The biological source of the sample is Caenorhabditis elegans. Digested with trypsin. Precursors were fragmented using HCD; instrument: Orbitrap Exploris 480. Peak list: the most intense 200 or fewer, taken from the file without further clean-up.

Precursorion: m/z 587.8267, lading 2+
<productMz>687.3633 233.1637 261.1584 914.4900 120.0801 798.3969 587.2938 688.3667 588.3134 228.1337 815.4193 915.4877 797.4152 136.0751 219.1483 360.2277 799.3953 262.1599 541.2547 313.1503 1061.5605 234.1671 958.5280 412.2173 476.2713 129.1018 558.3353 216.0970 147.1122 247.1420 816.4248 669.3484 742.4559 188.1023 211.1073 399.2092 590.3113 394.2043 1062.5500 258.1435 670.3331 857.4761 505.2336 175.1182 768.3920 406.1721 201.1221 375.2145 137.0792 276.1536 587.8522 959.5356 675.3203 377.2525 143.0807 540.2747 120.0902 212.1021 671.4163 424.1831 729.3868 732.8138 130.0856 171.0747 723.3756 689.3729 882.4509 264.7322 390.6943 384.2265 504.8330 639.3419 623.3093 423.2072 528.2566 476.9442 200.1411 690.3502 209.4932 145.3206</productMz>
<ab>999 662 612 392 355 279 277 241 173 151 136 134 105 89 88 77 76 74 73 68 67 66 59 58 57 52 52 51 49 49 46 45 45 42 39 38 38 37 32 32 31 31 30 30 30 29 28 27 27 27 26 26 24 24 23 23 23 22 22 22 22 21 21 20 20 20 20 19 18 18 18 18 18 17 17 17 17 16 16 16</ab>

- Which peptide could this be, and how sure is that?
  1. LFVQPNTVEK (very high, 99%)

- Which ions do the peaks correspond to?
  - 120.0801: Imm-F
- 129.1018: y1-H2O
- 130.0856: y1-NH3
- 147.1122: y1
- 188.1023: int NT-CO
- 201.1221: int TV
- 212.1021: int PN
- 216.0970: int NT
- 219.1483: int FV-CO
- 228.1337: int VQ
- 233.1637: a2
- 234.1671: a2 M+1
- 247.1420: int FV
- 258.1435: y2-H2O
- 261.1584: b2
- 262.1599: b2 M+1
- 276.1536: y2
- 313.1503: int PNT
- 360.2277: b3
- 399.2092: y7-H2O++
- 412.2173: int PNTV
- 476.2713: y4
- 590.3113: y5
- 669.3484: y6-H2O
- 670.3331: y6-NH3
- 687.3633: y6
- 688.3667: y6 M+1
- 689.3729: y6 M+2
- 797.4152: y7-H2O
- 798.3969: y7-NH3
- 799.3953: y7-NH3 M+1
- 815.4193: y7
- 816.4248: y7 M+1
- 914.4900: y8
- 915.4877: y8 M+1
- 1061.5605: y9

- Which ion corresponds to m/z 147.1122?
  mz=147.1122; ion=y1; description=the last residue (K), charge 1+